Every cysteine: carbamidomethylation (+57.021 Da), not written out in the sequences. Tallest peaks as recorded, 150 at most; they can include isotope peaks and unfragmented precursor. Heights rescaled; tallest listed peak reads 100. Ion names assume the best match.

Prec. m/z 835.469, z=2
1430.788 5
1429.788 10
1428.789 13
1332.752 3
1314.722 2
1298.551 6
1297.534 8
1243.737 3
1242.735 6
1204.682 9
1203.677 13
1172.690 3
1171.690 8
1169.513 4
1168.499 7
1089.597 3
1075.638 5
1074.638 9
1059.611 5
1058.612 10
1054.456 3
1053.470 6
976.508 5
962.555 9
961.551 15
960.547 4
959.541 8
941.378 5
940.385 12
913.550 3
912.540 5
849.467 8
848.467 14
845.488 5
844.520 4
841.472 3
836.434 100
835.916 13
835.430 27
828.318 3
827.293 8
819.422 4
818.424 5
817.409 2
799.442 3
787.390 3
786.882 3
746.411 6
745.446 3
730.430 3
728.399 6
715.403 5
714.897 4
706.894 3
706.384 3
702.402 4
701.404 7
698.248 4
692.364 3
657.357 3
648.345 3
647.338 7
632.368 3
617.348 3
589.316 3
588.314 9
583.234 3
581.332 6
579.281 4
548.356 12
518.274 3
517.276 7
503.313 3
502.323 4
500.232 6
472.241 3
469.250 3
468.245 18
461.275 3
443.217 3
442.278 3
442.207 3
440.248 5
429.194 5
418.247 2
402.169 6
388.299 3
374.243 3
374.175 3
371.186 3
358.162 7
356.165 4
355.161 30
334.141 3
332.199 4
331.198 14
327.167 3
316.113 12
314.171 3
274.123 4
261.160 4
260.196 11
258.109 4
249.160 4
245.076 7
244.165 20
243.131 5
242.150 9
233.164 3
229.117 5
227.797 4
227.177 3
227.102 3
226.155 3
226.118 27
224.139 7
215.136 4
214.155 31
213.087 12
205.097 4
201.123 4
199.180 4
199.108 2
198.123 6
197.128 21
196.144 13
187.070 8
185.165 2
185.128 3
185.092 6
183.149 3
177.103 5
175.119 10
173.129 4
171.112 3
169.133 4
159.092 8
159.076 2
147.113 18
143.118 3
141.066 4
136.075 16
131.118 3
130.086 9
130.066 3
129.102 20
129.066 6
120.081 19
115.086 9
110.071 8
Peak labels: 147.11 (y1); 244.17 (y2); 331.20 (y3); 517.28 (y4); 588.31 (y5); 701.40 (y6); 848.47 (y7); 961.55 (y8); 1074.64 (y9); 1203.68 (y10); 1428.79 (y12); 714.90 (y12^2); 242.15 (b2); 129.10 (y1-H2O); 130.09 (y1-NH3); 226.16 (y2-H2O); 314.17 (y3-NH3); 706.38 (y12-NH3^2); 224.14 (b2-H2O); 579.28 (b5-NH3); 692.36 (b6-NH3); 214.16 (a2); 332.20 (internal FLA); 355.16 (internal PQE); 442.21 (internal AWSP); 468.25 (internal LPQE); 518.27 (internal FLAW); 581.33 (internal PQEII); 728.40 (internal PQEIIF); 120.08 (immonium F); 159.09 (immonium W); 356.17 (internal PQE iso1); 469.25 (internal LPQE iso1); 589.32 (y5 iso1); 702.40 (y6 iso1); 715.40 (y12^2 iso1); 849.47 (y7 iso1); 962.56 (y8 iso1); 1075.64 (y9 iso1); 1204.68 (y10 iso1); 1429.79 (y12 iso1); 1430.79 (y12 iso2)
Potential peptides:
- QLPQEIIFLAWSPK (99%)
PTMs: none
Theoretical neutral mass: 1668.9239 Da
Share of listed intensity explained: 36%
Bond coverage: 11 of 13
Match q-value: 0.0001
Protein: Anaphase-promoting complex subunit 4 (Anapc4, Q91W96)
Protein's organism: Mus musculus
Observed mass: 1668.923 Da
Order not fixed by the main ion series: Q1-L2, P3-Q4
Likely co-fragmented peptide: GFEFTLMVVGESGLGK, 2+, precursor 835.93. Ions: 205.10 (b2); 334.14 (b3); 374.24 (y4); 461.28 (y5); 647.34 (y7); 976.51 (y10); 1089.60 (y11)

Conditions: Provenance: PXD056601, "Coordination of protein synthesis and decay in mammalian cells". Taxonomy: Mus musculus. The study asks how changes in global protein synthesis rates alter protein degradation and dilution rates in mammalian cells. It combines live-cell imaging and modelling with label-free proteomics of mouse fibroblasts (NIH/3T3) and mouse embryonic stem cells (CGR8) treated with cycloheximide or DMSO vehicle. The digestion used trypsin. For these measurements the instrument was Orbitrap Exploris 480 and fragmentation was done by HCD.